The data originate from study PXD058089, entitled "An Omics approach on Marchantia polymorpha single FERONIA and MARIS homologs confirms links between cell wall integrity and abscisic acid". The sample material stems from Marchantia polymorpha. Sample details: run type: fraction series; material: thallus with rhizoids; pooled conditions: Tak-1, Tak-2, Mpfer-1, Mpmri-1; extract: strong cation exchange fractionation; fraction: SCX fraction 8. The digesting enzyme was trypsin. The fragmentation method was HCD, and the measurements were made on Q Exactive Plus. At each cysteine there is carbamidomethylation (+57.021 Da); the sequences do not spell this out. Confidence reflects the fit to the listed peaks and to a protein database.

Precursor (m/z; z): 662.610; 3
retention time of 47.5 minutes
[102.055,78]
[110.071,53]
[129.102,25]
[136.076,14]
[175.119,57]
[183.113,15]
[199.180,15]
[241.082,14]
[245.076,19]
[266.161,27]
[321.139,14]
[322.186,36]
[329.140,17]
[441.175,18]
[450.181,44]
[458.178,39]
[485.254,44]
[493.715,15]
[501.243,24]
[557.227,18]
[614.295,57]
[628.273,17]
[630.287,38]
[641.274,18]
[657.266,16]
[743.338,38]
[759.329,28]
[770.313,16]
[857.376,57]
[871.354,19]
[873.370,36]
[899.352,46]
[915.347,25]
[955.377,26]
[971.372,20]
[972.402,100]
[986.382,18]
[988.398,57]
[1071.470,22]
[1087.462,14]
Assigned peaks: 175.119 y1 +R, 322.186 y2 +F, 485.254 y3 +Y, 614.295 y4 +E, 743.338 y5 +E, 857.376 y6 +N, 972.402 y7 +D, 1071.470 y8 +V, 266.161 b2 +HK, 657.266 b5 +M(+15.99)ED, 329.140 b5^2, 915.347 b7 +EE, 458.178 b7^2, 955.377 y7-NH3, 641.274 precursor-CH4SO^3, 245.076 int ED, 102.055 imm(E), 110.071 imm(H), 136.076 imm(Y)
First choice: HKM(+15.99)EDEEVDNEEYFR, near certain
PTMs: oxidation on M3; Chemical formula: C83H120N22O33S; Calculated monoisotopic mass: 1984.8109 Da; Intensity explained: 59%; Backbone bonds with an ion: 10 of 14; Protein: Peptidase C14 caspase domain-containing protein (AXG93_237s1000, A0A176VKF0); Observed mass: 1984.808 Da; Order not fixed by the main ion series: H1-K2, M3-D5